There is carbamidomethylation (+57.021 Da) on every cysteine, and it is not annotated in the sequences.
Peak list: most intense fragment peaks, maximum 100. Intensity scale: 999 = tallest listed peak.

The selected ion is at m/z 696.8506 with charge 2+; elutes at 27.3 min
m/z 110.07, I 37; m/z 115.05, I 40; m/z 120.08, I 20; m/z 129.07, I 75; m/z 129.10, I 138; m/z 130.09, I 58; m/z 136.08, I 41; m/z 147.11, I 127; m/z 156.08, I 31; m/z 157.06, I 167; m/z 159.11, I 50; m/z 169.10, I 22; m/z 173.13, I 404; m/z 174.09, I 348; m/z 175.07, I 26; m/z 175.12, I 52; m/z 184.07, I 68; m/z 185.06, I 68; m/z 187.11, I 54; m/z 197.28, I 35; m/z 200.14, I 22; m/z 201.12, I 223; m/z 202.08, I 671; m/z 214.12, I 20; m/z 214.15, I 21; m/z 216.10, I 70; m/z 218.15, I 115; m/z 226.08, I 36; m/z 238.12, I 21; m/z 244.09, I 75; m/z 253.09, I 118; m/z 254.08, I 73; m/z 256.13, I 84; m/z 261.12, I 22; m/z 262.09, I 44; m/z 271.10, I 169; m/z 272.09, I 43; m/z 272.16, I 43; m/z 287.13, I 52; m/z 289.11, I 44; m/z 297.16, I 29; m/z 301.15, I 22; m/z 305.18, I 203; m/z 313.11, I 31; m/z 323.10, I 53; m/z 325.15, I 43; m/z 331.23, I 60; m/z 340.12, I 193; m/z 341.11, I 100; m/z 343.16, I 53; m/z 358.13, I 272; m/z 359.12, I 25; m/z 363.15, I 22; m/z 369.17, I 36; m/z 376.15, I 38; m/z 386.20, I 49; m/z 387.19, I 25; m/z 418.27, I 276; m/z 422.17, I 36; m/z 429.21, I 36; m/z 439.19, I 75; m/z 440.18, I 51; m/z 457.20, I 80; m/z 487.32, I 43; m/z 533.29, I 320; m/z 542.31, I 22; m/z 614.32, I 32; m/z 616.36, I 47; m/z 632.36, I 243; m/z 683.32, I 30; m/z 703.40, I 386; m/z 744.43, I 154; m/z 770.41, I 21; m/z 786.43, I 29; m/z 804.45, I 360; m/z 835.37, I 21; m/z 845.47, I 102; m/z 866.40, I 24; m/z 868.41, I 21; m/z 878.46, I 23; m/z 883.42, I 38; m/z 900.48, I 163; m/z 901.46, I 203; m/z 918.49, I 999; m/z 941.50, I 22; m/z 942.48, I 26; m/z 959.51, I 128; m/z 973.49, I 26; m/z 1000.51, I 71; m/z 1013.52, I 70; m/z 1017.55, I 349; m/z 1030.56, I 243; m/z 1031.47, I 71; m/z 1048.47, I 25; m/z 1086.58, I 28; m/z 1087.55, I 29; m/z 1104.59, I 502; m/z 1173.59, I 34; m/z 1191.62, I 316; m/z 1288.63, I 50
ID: NSSSVNTAVDLSAK
Certainty: 99%
Molecular formula: C56H97N17O24; Calculated monoisotopic mass: 1391.6892 Da; Precursor error: -1.9 ppm; Share of listed intensity explained: 69%; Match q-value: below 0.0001; Taxon: Sordaria macrospora; Observed mass: 1391.687 Da; Order not fixed by the main ion series: N1-S2
Interpreted peaks:
  147.11 y1
  218.15 y2
  305.18 y3
  418.27 y4
  533.29 y5
  632.36 y6
  703.40 y7
  804.45 y8
  918.49 y9
  1017.55 y10
  1104.59 y11
  1191.62 y12
  202.08 b2
  289.11 b3
  376.15 b4
  129.10 y1-H2O
  130.09 y1-NH3
  200.14 y2-H2O
  201.12 y2-NH3
  786.43 y8-H2O
  900.48 y9-H2O
  901.46 y9-NH3
  1086.58 y11-H2O
  1087.55 y11-NH3
  184.07 b2-H2O
  185.06 b2-NH3
  271.10 b3-H2O
  272.09 b3-NH3
  358.13 b4-H2O
  359.12 b4-NH3
  457.20 b5-H2O
  174.09 a2
  261.12 a3
  157.06 internal SS-H2O
  159.11 internal SV-CO
  169.10 internal SV-H2O
  175.07 internal SS
  187.11 internal SV
  214.12 internal VN
  216.10 internal NT
  272.16 internal TAV
  287.13 internal NTA
  301.15 internal SVN
  386.20 internal VNTA
  387.19 internal TAVD

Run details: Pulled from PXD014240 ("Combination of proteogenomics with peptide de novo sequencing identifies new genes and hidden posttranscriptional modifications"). Source species: Sordaria macrospora. Protein cleavage by trypsin.